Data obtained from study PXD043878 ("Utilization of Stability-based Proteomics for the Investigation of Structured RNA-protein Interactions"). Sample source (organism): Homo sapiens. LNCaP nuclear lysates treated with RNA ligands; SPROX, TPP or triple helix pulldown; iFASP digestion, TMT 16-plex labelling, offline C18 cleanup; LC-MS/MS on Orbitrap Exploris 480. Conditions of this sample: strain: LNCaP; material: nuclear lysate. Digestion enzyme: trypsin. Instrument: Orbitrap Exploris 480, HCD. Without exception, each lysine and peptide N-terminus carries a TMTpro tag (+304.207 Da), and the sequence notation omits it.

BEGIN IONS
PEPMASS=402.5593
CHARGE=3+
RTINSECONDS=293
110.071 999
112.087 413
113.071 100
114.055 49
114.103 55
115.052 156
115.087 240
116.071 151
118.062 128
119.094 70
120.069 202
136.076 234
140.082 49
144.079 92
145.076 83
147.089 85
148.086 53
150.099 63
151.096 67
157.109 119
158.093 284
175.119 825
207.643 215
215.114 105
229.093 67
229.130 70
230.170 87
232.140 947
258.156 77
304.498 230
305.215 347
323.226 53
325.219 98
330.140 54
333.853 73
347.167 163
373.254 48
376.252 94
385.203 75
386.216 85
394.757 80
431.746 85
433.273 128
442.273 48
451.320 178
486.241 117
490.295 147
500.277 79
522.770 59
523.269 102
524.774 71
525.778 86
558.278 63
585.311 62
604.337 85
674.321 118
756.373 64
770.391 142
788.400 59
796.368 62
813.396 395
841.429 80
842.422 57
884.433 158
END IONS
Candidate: AGGNVRDGR (firm)
Mass error: -3.0 ppm; Bond coverage: 7 of 8; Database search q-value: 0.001; From protein: Integrin-linked kinase-associated serine/threonine phosphatase 2C (ILKAP, Q9H0C8); Taxon: Homo sapiens
Ion assignments:
232.140 y2
175.119 y1
112.087 Imm-R-NH3
813.396 y8-NH3
305.215 whole tag
158.093 y1-NH3
347.167 y3
490.295 b3
433.273 b2
157.109 y1-H2O
486.241 y4-NH3
215.114 y2-NH3
376.252 b1
604.337 b4
229.093 GGN internal
756.373 y7-NH3
585.311 y5-NH3
330.140 y3-NH3